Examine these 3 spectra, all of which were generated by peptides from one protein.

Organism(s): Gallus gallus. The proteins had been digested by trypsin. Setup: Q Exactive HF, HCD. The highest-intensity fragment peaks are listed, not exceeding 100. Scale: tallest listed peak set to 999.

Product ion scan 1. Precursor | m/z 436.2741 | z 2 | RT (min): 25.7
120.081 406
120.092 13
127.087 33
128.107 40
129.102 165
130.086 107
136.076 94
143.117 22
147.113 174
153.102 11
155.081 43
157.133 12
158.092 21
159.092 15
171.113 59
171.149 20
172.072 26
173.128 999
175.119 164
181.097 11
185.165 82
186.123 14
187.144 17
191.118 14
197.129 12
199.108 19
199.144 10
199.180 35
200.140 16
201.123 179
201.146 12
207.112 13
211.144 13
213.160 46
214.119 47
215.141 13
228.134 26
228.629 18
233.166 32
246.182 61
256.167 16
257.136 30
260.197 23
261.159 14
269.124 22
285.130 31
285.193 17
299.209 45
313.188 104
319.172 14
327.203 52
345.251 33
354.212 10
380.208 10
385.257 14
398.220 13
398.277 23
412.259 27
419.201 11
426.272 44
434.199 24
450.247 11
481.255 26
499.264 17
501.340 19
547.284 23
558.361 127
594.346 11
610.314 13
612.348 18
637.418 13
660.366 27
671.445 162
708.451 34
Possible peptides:
1. HFITLIK: near certain
Interpreted peaks: Imm-F at 120.081, y1-H2O at 129.102, y1-NH3 at 130.086, y1 at 147.113, a2 at 257.136, y2 at 260.197, b2 at 285.130, b6-H2O++ at 354.212, b3-H2O at 380.208, b3 at 398.220, b4-H2O at 481.255, b4 at 499.264, b5-H2O at 594.346, b5 at 612.348

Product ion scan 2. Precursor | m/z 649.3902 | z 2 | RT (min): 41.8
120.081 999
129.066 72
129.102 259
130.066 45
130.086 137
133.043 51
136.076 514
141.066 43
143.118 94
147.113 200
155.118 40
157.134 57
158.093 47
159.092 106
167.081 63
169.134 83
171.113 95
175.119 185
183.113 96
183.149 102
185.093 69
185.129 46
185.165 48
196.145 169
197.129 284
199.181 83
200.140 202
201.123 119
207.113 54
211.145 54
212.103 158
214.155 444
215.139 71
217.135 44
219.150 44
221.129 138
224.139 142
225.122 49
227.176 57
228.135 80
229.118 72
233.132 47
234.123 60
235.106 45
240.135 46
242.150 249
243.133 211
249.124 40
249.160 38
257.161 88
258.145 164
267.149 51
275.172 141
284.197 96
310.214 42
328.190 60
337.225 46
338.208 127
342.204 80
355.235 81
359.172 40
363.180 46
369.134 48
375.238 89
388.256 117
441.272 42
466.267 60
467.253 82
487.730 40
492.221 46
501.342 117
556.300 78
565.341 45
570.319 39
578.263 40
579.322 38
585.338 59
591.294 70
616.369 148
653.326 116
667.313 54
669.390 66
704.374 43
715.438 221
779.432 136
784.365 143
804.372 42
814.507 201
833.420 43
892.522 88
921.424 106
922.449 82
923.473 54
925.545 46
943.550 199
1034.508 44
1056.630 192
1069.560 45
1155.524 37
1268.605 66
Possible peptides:
1. QLLEVVDLLQK: near certain
Interpreted peaks: y1-H2O at 129.102, y1-NH3 at 130.086, y1 at 147.113, a2 at 214.155, b2-H2O at 224.139, b2-NH3 at 225.122, b2 at 242.150, y2-H2O at 257.161, y2-NH3 at 258.145, y2 at 275.172, int(EVV) at 328.190, b3-H2O at 337.225, b3-NH3 at 338.208, int(LEV) at 342.204, b3 at 355.235, y3 at 388.256, int(LEVV) at 441.272, b4-H2O at 466.267, b4-NH3 at 467.253, y4 at 501.342, b5-H2O at 565.341, y5 at 616.369, y6 at 715.438, b7-H2O at 779.432, y7 at 814.507, b8-H2O at 892.522, y8-H2O at 925.545, y8 at 943.550, y9 at 1056.630

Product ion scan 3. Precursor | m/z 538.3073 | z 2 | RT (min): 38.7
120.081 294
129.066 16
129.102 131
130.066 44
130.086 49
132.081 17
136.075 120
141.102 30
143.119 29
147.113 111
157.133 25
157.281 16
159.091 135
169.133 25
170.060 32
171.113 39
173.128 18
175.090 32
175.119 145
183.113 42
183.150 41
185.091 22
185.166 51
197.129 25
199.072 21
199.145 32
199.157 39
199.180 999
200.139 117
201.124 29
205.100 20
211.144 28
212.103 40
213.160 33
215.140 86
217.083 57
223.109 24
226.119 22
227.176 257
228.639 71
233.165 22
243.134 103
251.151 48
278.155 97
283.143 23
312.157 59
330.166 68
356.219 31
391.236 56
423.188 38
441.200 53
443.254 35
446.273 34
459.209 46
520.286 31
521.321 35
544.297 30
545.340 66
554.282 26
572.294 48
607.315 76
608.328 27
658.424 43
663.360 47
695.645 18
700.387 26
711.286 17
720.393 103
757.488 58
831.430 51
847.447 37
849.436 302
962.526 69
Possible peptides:
1. LLELSELMK: near certain
Interpreted peaks: y1-H2O at 129.102, y1-NH3 at 130.086, y1 at 147.113, int(LS-CO) at 173.128, int(LS-H2O) at 183.113, int(SE-H2O) at 199.072, a2 at 199.180, int(LS) at 201.124, int(LE-CO) at 215.140, int(SE) at 217.083, b2 at 227.176, int(LE) at 243.134, y2 at 278.155, int(ELS-H2O) at 312.157, int(ELS) at 330.166, b3 at 356.219, y3 at 391.236, int(LELS) at 443.254, int(ELSE) at 459.209, y4 at 520.286, y5 at 607.315, y6 at 720.393, y7-H2O at 831.430, y7 at 849.436, y8 at 962.526

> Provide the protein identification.
Spectrin beta, non-erythrocytic 5 (SPTBN5, A0A8V0Z6P5).